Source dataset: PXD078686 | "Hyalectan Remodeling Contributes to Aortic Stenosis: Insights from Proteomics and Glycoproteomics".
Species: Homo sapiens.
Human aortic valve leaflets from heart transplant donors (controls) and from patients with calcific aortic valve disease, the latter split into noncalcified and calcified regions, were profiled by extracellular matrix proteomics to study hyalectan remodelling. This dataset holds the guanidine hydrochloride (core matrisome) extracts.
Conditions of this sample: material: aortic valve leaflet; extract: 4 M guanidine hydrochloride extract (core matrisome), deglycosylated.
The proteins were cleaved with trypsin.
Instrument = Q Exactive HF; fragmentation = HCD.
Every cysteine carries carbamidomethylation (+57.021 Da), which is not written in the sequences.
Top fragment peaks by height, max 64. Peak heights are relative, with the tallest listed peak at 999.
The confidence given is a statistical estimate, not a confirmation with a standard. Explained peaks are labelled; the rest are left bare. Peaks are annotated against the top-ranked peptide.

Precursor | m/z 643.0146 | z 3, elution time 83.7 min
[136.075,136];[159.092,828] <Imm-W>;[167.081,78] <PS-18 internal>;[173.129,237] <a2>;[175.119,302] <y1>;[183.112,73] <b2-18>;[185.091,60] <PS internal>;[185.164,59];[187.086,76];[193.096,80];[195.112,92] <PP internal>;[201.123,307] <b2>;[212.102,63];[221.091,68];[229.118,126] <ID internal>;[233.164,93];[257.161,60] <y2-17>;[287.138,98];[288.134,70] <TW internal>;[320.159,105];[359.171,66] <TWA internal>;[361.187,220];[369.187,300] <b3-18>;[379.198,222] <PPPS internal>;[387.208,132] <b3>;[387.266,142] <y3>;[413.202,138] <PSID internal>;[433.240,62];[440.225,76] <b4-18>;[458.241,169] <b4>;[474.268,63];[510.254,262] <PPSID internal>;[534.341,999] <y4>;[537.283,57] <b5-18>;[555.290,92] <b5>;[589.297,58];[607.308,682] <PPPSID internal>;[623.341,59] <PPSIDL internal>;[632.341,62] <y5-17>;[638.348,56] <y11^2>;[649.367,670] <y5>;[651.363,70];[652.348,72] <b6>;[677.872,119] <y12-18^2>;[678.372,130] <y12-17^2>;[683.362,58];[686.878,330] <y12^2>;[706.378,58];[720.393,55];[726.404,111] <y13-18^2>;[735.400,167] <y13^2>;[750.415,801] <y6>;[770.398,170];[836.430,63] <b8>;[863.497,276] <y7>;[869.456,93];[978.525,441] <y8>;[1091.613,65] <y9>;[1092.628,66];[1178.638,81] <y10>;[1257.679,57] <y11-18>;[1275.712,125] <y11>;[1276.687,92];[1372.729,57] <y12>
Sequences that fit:
* VTWAPPPSIDLTN(+0.98)FLVR	very high, 99%
Mods: deamidation on N13
Precursor error: -1.6 ppm
Bonds covered: 14 of 16
Species: Homo sapiens